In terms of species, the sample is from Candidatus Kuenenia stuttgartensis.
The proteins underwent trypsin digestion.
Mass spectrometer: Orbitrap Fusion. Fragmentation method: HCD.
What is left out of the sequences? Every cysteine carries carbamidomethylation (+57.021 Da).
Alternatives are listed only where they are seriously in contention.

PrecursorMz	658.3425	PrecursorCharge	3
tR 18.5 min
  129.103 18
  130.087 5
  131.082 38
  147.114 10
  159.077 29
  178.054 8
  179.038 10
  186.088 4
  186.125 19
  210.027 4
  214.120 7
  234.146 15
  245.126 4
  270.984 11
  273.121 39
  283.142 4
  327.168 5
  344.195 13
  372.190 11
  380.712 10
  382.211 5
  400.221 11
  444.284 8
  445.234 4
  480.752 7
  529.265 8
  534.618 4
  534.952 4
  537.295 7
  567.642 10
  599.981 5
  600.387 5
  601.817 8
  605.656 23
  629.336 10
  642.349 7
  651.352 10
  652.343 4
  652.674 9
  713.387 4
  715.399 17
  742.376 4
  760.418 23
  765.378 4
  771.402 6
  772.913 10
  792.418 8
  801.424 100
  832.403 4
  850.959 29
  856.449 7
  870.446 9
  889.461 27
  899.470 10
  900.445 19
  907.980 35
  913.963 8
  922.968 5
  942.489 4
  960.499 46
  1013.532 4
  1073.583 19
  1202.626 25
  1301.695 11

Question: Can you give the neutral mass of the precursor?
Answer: A neutral mass of 1972.006 Da follows from (m/z − 1.00728) × 3.

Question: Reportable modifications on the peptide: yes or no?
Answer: No, there is none to report.

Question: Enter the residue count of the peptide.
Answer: 18 residues long.

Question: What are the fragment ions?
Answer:
147.114,y_1
234.146,y_2
444.284,y_4
600.387,y_5
760.418,y_6
380.712,y_6^2
889.461,y_7
445.234,y_7^2
960.499,y_8
480.752,y_8^2
1073.583,y_9
537.295,y_9^2
1202.626,y_10
601.817,y_10^2
1301.695,y_11
651.352,y_11^2
715.399,y_12^2
772.913,y_13^2
801.424,y_14^2
850.959,y_15^2
567.642,y_15^3
907.980,y_16^2
605.656,y_16^3
629.336,y_17^3
159.077,b_2
273.121,b_3
372.190,b_4
771.402,b_8
900.445,b_9
1013.532,b_10
765.378,b_14^2
870.446,b_16^2
913.963,b_17^2
129.103,y_1-H2O
130.087,y_1-NH3
942.489,y_8-H2O
642.349,y_11-H2O^2
792.418,y_14-H2O^2
899.470,y_16-NH3^2
131.082,a_2
245.126,a_3
344.195,a_4
652.343,precursor-H2O^3
652.674,precursor-NH3^3
186.088,int. AN
186.125,int. NV-CO
214.120,int. NV
400.221,int. VGDK

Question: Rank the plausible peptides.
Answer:
1. SANVGDKVEIAECRPISK - 99%